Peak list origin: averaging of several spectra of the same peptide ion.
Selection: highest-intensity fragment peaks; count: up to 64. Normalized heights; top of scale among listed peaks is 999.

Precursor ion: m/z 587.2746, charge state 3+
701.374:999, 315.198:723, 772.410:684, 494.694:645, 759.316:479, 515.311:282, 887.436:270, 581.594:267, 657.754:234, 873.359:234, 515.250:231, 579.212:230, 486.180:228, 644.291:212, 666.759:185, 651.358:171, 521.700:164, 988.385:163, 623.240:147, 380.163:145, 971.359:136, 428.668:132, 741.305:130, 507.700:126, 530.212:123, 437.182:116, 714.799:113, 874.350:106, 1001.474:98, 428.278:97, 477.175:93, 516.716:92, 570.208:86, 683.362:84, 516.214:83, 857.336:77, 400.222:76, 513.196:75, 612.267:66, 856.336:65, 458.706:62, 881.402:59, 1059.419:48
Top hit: RKDDEDNDADASIPAK
How sure: 0.99
Modifications: none | Chemical formula: C70H114N22O31 | Share of listed intensity explained: 87% | Backbone bonds with an ion: 10 of 15
Marked peaks:
315.198  y3
380.163  b6^2
400.222  b3
428.278  y4
428.668  b7-NH3^2
437.182  b7^2
486.180  b8-NH3^2
494.694  b8^2
515.250  b4
515.311  y5
521.700  b9-NH3^2
530.212  b9^2
579.212  b10-NH3^2
581.594  precursor-NH3^3
623.240  b11^2
644.291  b5
657.754  b12-H2O^2
666.759  b12^2
683.362  y7-H2O
701.374  y7
741.305  b6-H2O
759.316  b6
772.410  y8
856.336  b7-NH3
873.359  b7
874.350  b7 isotope
887.436  y9
971.359  b8-NH3
988.385  b8
1001.474  y10
1059.419  b9

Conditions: Sample species: Zea mays. Fragmented using CID.